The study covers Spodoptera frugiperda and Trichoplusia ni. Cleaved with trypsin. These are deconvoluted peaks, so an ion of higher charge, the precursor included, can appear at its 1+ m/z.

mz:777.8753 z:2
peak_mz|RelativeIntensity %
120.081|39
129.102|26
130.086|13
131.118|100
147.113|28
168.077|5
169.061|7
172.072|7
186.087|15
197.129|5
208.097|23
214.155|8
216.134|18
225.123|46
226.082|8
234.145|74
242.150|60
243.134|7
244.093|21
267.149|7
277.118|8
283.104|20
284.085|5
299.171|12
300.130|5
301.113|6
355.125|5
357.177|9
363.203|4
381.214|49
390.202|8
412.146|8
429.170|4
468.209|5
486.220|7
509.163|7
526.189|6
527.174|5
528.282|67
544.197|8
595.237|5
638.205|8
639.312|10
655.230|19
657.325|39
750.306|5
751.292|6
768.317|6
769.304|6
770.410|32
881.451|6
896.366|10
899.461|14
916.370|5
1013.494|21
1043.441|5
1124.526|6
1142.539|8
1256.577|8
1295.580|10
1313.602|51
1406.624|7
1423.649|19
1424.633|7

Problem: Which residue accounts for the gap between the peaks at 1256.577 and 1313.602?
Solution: Spacing 57.025 -> glycine (G), residue mass 57.021.

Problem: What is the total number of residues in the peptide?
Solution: 13 residues.

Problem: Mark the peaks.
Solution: {"147.113": "y1", "234.145": "y2", "381.214": "y3", "528.282": "y4", "657.325": "y5", "770.410": "y6", "1013.494": "y8", "1142.539": "y9", "1256.577": "y10", "1313.602": "y11", "242.150": "b2", "299.171": "b3", "129.102": "y1-H2O", "130.086": "y1-NH3", "216.134": "y2-H2O", "363.203": "y3-H2O", "639.312": "y5-H2O", "1124.526": "y9-H2O", "1295.580": "y11-H2O", "1423.649": "y12-H2O", "1424.633": "y12-NH3", "225.123": "b2-NH3", "768.317": "b7-NH3", "214.155": "a2", "172.072": "internal-GN", "186.087": "internal-QG", "226.082": "internal-NE-H2O", "243.134": "internal-EL", "244.093": "internal-NE", "277.118": "internal-EF", "283.104": "internal-GNE-H2O", "300.130": "internal-QGN", "301.113": "internal-GNE", "357.177": "internal-NEL", "390.202": "internal-LEF", "429.170": "internal-QGNE", "486.220": "internal-ENEL", "120.081": "imm. F"}

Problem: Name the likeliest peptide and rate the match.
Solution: IQGNENELEFFSK, 0.99

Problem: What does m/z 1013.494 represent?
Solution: m/z 1013.494 is identified as y8, representing the last 8 residues (NELEFFSK), charge 1+.

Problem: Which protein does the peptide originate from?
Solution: SFRICE_036345 (SFRICE_036345, A0A2H1VJ46, Spodoptera frugiperda), residues 213 to 225 (shared; other genes: 1).

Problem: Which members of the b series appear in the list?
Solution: b2 and b3.